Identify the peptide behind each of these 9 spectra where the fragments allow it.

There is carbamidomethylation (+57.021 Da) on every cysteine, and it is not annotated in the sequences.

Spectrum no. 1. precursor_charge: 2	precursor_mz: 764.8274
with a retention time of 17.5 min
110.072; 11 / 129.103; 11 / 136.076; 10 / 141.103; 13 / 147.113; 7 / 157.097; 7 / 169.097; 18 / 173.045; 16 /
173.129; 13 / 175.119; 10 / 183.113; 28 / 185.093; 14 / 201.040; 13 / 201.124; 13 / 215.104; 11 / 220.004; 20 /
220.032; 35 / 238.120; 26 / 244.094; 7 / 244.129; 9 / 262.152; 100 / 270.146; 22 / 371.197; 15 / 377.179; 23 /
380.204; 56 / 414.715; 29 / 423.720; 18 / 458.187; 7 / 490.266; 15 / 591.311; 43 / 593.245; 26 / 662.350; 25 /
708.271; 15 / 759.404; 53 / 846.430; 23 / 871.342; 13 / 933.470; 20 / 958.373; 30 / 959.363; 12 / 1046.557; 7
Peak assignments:
  136.076 immonium Y
  175.119 y1
  215.104 b2
  458.187 b4
  593.245 y5
  708.271 y6
  871.342 y7
  958.373 y8
Best match: VDENISYN[Deamidated]SCGNR (85%)
Modified residues: deamidation on N8; Calculated mass: 1527.6260 Da; Backbone bonds with an ion: 7 of 12; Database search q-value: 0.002; Measured neutral mass: 1527.640 Da

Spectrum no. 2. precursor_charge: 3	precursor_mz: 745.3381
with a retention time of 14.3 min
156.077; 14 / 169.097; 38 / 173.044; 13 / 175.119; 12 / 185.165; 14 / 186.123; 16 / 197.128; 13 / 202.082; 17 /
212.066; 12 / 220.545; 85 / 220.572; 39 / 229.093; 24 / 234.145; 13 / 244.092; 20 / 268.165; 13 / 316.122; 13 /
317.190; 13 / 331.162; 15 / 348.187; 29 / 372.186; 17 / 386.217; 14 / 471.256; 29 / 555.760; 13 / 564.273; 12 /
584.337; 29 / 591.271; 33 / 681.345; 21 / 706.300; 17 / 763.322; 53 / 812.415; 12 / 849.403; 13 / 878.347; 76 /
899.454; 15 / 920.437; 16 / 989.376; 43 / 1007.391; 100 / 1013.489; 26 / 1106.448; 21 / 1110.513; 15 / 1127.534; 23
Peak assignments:
  202.082 NS internal
  229.093 NN internal
  234.145 y2
  244.092 NE internal
  316.122 NNS internal
  331.162 y3-NH3
  348.187 y3
  372.186 b3
  471.256 b4
  555.760 b10-NH3++
  564.273 b10++
  584.337 b5
  591.271 y5
  681.345 b6-NH3
  706.300 y6
  763.322 y7
  812.415 b7
  878.347 y8
  899.454 b8
  989.376 y9-H2O
  1007.391 y9
  1013.489 b9
  1106.448 y10
  1110.513 b10-NH3
  1127.534 b10
Best match: KNEVLNNSNNVEDGDNENSK selected as M+1 (99%)
Modified residues: none; Calculated mass: 2231.9891 Da; Backbone bonds with an ion: 14 of 19; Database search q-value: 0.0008; Measured neutral mass: 2232.992 Da (M+1 peak)

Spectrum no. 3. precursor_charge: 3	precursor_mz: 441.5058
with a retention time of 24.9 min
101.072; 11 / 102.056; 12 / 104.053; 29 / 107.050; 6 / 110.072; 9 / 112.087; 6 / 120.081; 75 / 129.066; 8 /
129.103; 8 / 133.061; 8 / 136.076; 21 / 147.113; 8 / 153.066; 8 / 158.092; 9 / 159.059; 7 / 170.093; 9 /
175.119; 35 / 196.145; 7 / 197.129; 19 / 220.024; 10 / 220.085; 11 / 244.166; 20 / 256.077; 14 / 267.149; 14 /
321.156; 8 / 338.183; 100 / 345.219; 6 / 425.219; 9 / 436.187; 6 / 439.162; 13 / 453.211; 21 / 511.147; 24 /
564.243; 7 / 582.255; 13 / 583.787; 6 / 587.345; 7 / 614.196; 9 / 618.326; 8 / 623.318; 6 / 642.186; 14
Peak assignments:
  101.072 immonium Q
  102.056 immonium E
  104.053 immonium M
  112.087 immonium R-NH3
  136.076 immonium Y
  158.092 y1-NH3
  175.119 y1
  321.156 y2-NH3
  338.183 y2
  436.187 y3-NH3
  453.211 y3
  564.243 y4-H2O
  582.255 y4
Best match: NMQDMVEDYR with a sodium ion in place of a proton (+21.982 Da); the site is not settled (90%)
Measured neutral mass: 1321.496 Da

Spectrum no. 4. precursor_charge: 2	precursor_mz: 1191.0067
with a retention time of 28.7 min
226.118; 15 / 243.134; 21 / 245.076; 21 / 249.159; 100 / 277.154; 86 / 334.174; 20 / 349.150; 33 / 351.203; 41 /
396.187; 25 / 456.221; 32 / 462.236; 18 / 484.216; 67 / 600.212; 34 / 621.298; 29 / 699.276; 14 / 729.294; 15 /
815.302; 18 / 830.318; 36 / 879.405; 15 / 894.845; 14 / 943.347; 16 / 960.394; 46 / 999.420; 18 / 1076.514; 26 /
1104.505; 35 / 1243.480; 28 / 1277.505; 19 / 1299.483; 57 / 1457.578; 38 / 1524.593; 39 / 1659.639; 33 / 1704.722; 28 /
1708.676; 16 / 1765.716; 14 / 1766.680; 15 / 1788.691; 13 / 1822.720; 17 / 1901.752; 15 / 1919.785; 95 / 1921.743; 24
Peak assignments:
  226.118 QP internal
  243.134 y2-H2O
  245.076 DE internal
  249.159 a2
  277.154 b2
  334.174 b3
  349.150 YGQ internal
  396.187 PGGPS internal
  462.236 b4
  600.212 y5
  699.276 y6
  943.347 y8
  1299.483 y12
  1524.593 y14
  1708.676 y16
  1765.716 y17
  1822.720 y18
  1901.752 y19-H2O
  1919.785 y19
Best match: LYGQPGGPSPQPSGDEDVDSDEL with a sodium ion in place of a proton (+21.982 Da); the site is not settled (90%)
Measured neutral mass: 2379.999 Da

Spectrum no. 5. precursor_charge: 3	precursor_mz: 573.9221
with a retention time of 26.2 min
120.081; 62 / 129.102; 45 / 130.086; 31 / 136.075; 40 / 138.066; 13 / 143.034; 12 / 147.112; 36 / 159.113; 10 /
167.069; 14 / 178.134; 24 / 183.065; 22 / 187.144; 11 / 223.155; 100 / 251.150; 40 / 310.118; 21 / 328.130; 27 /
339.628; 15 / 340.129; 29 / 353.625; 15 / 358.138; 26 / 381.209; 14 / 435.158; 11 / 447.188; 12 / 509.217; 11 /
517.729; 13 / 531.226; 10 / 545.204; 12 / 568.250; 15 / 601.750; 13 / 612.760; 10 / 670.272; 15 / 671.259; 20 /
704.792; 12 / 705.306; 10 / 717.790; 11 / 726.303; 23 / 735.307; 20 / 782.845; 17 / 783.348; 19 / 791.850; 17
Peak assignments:
  120.081 immonium F
  129.102 y1-H2O
  130.086 y1-NH3
  136.075 immonium Y
  147.112 y1
  223.155 a2
  251.150 b2
  353.625 b6++
  381.209 y3
  435.158 b7++
  568.250 p-NH3+++
  612.760 b10++
  670.272 b11++
  704.792 b12-H2O++
  726.303 y12-H2O++
  735.307 y12++
  782.845 y13-H2O++
  783.348 y13-H2O++ iso1
  791.850 y13++
Best match: HISSNEYIIEDSFK plus a calcium ion in place of two protons (+37.947 Da), site not determined (90%)
Measured neutral mass: 1718.744 Da

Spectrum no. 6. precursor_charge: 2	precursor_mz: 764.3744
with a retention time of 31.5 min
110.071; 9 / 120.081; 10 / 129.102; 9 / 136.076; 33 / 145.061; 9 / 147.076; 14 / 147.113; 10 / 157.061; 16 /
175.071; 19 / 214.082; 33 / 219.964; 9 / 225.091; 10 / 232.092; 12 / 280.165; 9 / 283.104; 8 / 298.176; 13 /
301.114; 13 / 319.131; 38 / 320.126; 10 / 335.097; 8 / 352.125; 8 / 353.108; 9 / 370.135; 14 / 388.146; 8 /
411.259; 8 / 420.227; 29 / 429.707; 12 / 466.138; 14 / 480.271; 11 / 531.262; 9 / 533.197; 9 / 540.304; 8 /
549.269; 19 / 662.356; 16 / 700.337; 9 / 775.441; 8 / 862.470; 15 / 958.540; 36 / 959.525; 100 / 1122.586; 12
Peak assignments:
  129.102 y1-H2O
  136.076 immonium Y
  145.061 SG internal
  147.076 a2
  147.113 y1
  157.061 b2-H2O
  175.071 b2
  214.082 b3-H2O
  232.092 b3
  280.165 PSL-H2O internal
  298.176 PSL internal
  301.114 b4-H2O
  388.146 b5-H2O
  411.259 PSLL internal
  420.227 y3
  531.262 y4-H2O
  540.304 PSLLQ[Deamidated] internal
  549.269 y4
  662.356 y5
  700.337 PSLLQ[Deamidated]C internal
  775.441 y6
  862.470 y7
  959.525 y8
  1122.586 y9
Best match: SSGSSYPSLLQ[Deamidated]CLK (99%)
Modified residues: deamidation on Q11; Calculated mass: 1526.7287 Da; Backbone bonds with an ion: 10 of 13; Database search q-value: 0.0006; Measured neutral mass: 1526.734 Da

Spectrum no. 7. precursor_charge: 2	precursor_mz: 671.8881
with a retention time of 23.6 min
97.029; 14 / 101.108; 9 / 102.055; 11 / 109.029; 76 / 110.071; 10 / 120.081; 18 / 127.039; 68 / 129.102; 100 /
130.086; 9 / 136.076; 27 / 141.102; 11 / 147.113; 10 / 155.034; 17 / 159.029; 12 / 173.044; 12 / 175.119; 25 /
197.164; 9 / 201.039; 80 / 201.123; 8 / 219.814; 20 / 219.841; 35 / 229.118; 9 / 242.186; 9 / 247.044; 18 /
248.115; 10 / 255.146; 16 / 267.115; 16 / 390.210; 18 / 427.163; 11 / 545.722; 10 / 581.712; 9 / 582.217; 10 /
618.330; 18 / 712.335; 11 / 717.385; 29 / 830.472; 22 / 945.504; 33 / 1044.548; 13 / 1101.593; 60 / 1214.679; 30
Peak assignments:
  101.108 a1
  102.055 immonium E
  129.102 y1-H2O
  130.086 y1-NH3
  147.113 y1
  242.186 b2
  945.504 y8
  1101.593 y9
  1214.679 y10
Best match: KLK[Formyl]SNQEINLK (40%)
Measured neutral mass: 1341.762 Da

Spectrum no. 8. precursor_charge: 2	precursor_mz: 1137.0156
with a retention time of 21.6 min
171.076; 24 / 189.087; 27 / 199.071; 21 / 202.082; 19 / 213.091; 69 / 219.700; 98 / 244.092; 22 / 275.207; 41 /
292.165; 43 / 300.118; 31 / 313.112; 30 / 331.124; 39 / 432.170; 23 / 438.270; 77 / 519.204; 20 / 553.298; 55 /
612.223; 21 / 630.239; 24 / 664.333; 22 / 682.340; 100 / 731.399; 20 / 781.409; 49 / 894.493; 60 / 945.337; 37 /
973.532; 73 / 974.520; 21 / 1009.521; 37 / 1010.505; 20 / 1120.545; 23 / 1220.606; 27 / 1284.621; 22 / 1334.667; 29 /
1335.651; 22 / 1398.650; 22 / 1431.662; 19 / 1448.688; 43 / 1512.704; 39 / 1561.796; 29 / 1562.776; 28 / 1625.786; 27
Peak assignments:
  171.076 b2-H2O
  189.087 b2
  202.082 NS internal
  244.092 Q[Deamidated]N internal
  275.207 y2
  292.165 YK internal
  300.118 b3-H2O
  313.112 SQ[Deamidated]N-H2O internal
  331.124 SQ[Deamidated]N internal
  432.170 b4
  438.270 y3
  519.204 b5
  553.298 y4
  630.239 b6-H2O
  664.333 y5-H2O
  682.340 y5
  781.409 y6
  894.493 y7
  1009.521 y8
  1120.545 y9-NH3
  1284.621 y10
  1334.667 y11-CH4SO
  1398.650 y11
  1512.704 y12
  1625.786 y13
Best match: TSQ[Deamidated]NSELNNM[Oxidation]QDLVEDYKK (80%) or TSQN[Deamidated]SELNNM[Oxidation]QDLVEDYKK (20%)
The site of the modification is ambiguous.
Measured neutral mass: 2272.017 Da

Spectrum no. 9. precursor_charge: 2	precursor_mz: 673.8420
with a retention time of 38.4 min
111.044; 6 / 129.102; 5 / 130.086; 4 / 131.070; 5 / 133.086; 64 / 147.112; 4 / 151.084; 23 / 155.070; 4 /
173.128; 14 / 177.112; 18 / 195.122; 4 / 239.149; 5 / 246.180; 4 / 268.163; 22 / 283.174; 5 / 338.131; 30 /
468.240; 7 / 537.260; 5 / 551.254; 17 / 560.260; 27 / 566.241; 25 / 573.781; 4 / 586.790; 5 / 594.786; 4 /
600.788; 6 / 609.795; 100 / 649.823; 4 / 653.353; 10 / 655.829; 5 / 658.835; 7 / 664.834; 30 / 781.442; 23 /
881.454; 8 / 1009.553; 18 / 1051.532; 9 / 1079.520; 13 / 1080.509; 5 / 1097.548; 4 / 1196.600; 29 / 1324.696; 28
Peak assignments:
  173.128 a2
  566.241 b5
  573.781 y9++
  586.790 b10++
  653.353 y5
  664.834 p-H2O++
  781.442 y6
Best match: SIIDDKNINHR with a sodium ion in place of a proton (+21.982 Da); the site is not settled (25%) or SIDIDKNINHR with a sodium ion in place of a proton (+21.982 Da); the site is not settled (15%) or NFGSVQFVASYK (10%)
Measured neutral mass: 1345.669 Da

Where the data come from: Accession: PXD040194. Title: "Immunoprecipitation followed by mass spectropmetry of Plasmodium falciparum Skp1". Sample origin: Plasmodium falciparum 3D7. The study characterises Cullin-RING E3 ubiquitin ligases of the malaria parasite Plasmodium falciparum. The proteins underwent trypsin digestion. Tandem mass spectra were obtained on Q Exactive HF by means of HCD fragmentation.